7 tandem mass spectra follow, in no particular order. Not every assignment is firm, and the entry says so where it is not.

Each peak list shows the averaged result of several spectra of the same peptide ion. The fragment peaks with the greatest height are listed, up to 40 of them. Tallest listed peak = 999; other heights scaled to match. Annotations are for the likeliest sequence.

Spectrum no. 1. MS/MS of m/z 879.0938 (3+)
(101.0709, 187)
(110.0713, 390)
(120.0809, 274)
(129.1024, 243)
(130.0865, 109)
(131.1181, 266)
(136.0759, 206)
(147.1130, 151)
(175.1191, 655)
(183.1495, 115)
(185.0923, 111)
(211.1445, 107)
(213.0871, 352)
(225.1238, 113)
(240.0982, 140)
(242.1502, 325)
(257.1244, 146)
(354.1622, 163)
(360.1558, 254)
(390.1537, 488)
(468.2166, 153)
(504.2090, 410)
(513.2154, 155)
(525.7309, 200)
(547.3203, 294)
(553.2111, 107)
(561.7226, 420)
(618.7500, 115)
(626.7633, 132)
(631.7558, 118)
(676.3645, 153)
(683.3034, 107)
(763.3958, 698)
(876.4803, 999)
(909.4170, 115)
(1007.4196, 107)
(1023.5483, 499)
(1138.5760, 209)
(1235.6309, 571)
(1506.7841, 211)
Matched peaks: 101.0709 [imm Q]; 120.0809 [imm F]; 175.1191 [y1+]; 183.1495 [int LP-CO]; 185.0923 [int PD-CO]; 211.1445 [int LP]; 213.0871 [int PD]; 225.1238 [b2-NH3+]; 242.1502 [b2+]; 257.1244 [int QQ]; 360.1558 [int PDF]; 547.3203 [y5+]; 676.3645 [y6+]; 763.3958 [y7+]; 876.4803 [y8+]; 1023.5483 [y9+]; 1138.5760 [y10+]; 1235.6309 [y11+]
Proposed peptides:
- IQQQQDIDNGM(ox)LPDFISETASIR, 0.90
Molecular formula: C111H179N31O41S
Theoretical neutral mass: 2634.2595 Da
Explained intensity: 57%
Cleavages seen: 9 of 22

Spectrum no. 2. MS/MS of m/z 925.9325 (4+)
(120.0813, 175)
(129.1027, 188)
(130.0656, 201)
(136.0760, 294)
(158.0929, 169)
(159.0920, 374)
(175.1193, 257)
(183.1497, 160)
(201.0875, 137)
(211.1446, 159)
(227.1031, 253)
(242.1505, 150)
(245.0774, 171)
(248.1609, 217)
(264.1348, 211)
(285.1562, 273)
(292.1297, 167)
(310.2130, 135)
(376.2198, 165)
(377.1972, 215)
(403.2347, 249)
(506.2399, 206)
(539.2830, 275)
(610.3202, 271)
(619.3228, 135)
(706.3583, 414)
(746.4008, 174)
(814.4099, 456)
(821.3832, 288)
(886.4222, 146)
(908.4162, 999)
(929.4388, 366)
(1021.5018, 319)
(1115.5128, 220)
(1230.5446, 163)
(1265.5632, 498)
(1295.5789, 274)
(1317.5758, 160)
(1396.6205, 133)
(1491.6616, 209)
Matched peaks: 120.0813 [imm F]; 136.0760 [imm Y]; 158.0929 [y1-NH3+]; 175.1193 [y1+]; 746.4008 [b7+]
Proposed peptides:
- IYAELVGFGM(ox)SSDAYHMTSPPEN(deam)GAGAALAMANALR, 0.25
- IYAELVGFGMSSDAYHM(ox)TSPPEN(deam)GAGAALAMANALR, 0.25
- IYAELVGFGMSSDAYHMTSPPEN(deam)GAGAALAM(ox)ANALR, 0.10
The peaks do not settle the modification site.

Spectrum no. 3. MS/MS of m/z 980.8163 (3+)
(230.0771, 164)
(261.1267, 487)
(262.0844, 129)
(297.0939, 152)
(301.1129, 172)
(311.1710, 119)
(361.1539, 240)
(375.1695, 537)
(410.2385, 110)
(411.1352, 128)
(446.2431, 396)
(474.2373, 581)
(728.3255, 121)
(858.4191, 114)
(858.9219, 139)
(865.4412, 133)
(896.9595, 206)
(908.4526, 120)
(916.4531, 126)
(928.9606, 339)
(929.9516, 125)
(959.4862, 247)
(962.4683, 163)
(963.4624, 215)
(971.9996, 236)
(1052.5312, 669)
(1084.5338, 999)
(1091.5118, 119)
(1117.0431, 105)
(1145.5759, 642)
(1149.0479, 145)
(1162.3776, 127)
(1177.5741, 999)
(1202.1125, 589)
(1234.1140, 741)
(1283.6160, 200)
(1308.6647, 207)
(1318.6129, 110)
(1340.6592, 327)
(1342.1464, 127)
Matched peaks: 261.1267 [b2+]; 262.0844 [int M(ox)N]; 311.1710 [b3-CH4SO+]; 361.1539 [int M(ox)NV]; 375.1695 [b3+]; 410.2385 [b4-CH4SO+]; 446.2431 [a4+]; 474.2373 [b4+]; 858.4191 [b16++]; 858.9219 [b16++ isotope]; 896.9595 [y15-CH4SO++]; 928.9606 [y15++]; 959.4862 [prec-CH4SO+++]; 1084.5338 [b10+]; 1117.0431 [y19-CH4SO++]; 1145.5759 [y20-CH4SO++]; 1149.0479 [y19++]; 1177.5741 [y20++]; 1202.1125 [y21-CH4SO++]; 1234.1140 [y21++]; 1308.6647 [y23-CH4SO++]; 1340.6592 [y23++]
Proposed peptides:
- IM(ox)NVLGEPVDM(ox)KGEIGEEERWAIHR, 0.90
Molecular formula: C126H202N36O41S2
Theoretical neutral mass: 2939.4270 Da
Explained intensity: 72%
Cleavages seen: 7 of 24
Protein match: ATP synthase subunit beta (atpD, P0ABB4)
Position in protein: 88-112

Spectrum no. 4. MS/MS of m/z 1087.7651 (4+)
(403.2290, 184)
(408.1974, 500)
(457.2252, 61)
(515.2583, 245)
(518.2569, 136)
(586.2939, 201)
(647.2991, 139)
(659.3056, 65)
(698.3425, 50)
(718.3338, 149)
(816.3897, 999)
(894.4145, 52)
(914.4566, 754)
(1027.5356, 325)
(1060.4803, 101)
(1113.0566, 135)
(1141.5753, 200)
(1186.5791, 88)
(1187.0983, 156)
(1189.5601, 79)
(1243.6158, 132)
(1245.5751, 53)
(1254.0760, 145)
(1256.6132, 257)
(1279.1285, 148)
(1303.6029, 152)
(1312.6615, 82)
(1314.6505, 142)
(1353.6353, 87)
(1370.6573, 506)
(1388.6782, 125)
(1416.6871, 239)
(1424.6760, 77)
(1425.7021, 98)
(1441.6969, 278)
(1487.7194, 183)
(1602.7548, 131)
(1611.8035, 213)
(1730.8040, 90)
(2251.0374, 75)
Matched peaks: 403.2290 [y3+]; 408.1974 [y7++]; 457.2252 [b4+]; 518.2569 [y4+]; 647.2991 [y5+]; 659.3056 [b6+]; 718.3338 [y6+]; 894.4145 [b17++]; 914.4566 [y8+]; 1027.5356 [y9+]; 1060.4803 [b20-NH3++]; 1141.5753 [y10+]; 1189.5601 [b22++]; 1245.5751 [b23-NH3++]; 1254.0760 [b23++]; 1256.6132 [y11+]; 1303.6029 [b12+]; 1353.6353 [y12-NH3+]; 1370.6573 [y12+]; 1388.6782 [a13+]; 1416.6871 [b13+]; 1424.6760 [y13-NH3+]; 1425.7021 [y13-NH3+ isotope]; 1441.6969 [y13+]; 1487.7194 [b14+]; 1602.7548 [b15+]; 1611.8035 [y15+]; 1730.8040 [b16+]
Proposed peptides:
- IVEDMASGLSHYLADQGFDSLQEMVGLANN(deam)NIVPAEDLDR, 0.85
- IVEDMASGLSHYLADQGFDSLQEMVGLANNN(deam)IVPAEDLDR, 0.10
The peaks do not settle the modification site.
Molecular formula: C186H291N49O67S2
Theoretical neutral mass: 4347.0311 Da
Explained intensity: 69%
Cleavages seen: 22 of 39
Protein match: NAD-dependent dihydropyrimidine dehydrogenase subunit PreA (preA, P25889)
Position in protein: 292-331

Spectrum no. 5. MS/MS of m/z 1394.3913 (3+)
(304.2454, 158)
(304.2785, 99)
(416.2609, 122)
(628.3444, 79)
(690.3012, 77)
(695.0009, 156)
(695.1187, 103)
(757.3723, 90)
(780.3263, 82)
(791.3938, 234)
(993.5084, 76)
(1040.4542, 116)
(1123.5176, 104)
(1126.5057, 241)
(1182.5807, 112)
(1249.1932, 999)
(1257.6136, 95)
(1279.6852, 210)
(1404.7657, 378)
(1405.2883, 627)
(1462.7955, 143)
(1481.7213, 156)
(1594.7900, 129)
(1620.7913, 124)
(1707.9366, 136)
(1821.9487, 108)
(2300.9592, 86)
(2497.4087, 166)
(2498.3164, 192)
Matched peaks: 416.2609 [y3+]; 628.3444 [y5+]; 791.3938 [y6+]; 1040.4542 [b10+]; 1126.5057 [y9+]; 1249.1932 [y22++]; 1404.7657 [y25++]; 1405.2883 [y25++ isotope]; 1481.7213 [y12+]; 1594.7900 [y13+]; 1707.9366 [y14+]; 2497.4087 [y22+]
Proposed peptides:
- IFSGSYAENAAFN(deam)PTLPPLQGALILLNLKGYDYPDIQR, 0.75
- IFSGSYAEN(deam)AAFNPTLPPLQGALILLNLKGYDYPDIQR, 0.15
The peaks do not settle the modification site.
Protein match: Cytidine deaminase (cdd, P0ABF6)
Position in protein: 222-259

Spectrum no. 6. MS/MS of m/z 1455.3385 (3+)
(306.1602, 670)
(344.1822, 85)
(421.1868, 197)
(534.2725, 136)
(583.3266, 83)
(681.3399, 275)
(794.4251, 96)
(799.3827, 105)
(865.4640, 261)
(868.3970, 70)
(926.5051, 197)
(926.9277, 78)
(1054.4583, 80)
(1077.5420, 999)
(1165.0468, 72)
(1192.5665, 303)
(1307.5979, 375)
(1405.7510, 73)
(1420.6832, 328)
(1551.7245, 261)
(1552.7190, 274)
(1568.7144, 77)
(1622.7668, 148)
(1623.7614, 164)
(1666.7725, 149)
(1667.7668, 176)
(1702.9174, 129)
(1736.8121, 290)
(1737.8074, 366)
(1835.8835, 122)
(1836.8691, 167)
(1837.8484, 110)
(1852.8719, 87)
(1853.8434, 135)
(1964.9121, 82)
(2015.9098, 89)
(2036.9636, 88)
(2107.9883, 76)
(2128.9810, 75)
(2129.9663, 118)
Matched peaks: 306.1602 [y2+]; 421.1868 [y3+]; 534.2725 [y4+]; 681.3399 [y5+]; 794.4251 [y6+]; 799.3827 [b8+]; 865.4640 [y7+]; 926.9277 [b18++]; 1077.5420 [y9+]; 1192.5665 [y10+]; 1307.5979 [y11+]; 1420.6832 [y12+]; 1551.7245 [y13+]; 1552.7190 [y13+ isotope]; 1622.7668 [y14+]; 1623.7614 [y14+ isotope]; 1666.7725 [b16+]; 1667.7668 [b16+ isotope]; 1737.8074 [y15+]; 1836.8691 [y16+]; 1837.8484 [y16+ isotope]; 1852.8719 [b18+]; 2015.9098 [b19+]; 2036.9636 [y18+]; 2107.9883 [y19+]; 2128.9810 [b20+]; 2129.9663 [b20+ isotope]
Proposed peptides:
- IVADGIDDPHFDASNVGEYLQAAEVN(deam)AMLDDPDALFIDMR, 0.55
- IVADGIDDPHFDASN(deam)VGEYLQAAEVNAMLDDPDALFIDMR, 0.45
The peaks do not settle the modification site.
Protein match: tRNA uridine(34) hydroxylase (trhO, P24188)
Position in protein: 117-156

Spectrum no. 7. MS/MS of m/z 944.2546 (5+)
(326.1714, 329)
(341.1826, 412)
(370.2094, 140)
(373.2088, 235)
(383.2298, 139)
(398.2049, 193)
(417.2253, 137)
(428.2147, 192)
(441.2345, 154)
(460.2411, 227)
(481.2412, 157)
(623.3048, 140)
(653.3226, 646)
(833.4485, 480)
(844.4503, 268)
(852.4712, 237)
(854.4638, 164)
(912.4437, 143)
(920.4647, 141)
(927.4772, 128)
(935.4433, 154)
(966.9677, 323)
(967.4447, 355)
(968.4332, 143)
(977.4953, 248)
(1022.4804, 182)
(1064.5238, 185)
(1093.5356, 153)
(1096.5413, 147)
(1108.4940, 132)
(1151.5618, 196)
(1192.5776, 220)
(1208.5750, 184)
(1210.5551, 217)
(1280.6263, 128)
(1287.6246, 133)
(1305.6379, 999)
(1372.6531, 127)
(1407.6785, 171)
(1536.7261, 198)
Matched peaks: 373.2088 [y3+]; 398.2049 [int PSGGV]; 417.2253 [y7++]; 460.2411 [y4+]; 623.3048 [y5+]; 653.3226 [y13++]; 833.4485 [y7+]; 920.4647 [y8+]; 966.9677 [y20++]; 977.4953 [y9+]; 1022.4804 [b10+]; 1064.5238 [y10+]; 1151.5618 [y11+]; 1192.5776 [b12+]; 1208.5750 [y12+]; 1287.6246 [y13-H2O+]; 1305.6379 [y13+]
Proposed peptides:
- ISNSTSPTSFVAWGGGAGTTHLNVQWQPSGGVTEPGSSGSPIYSPEK, 0.90
Molecular formula: C207H310N56O71
Theoretical neutral mass: 4716.2368 Da
Explained intensity: 53%
Cleavages seen: 13 of 46

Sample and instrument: In terms of species, the sample is from Escherichia coli. Peptide fragmentation: HCD.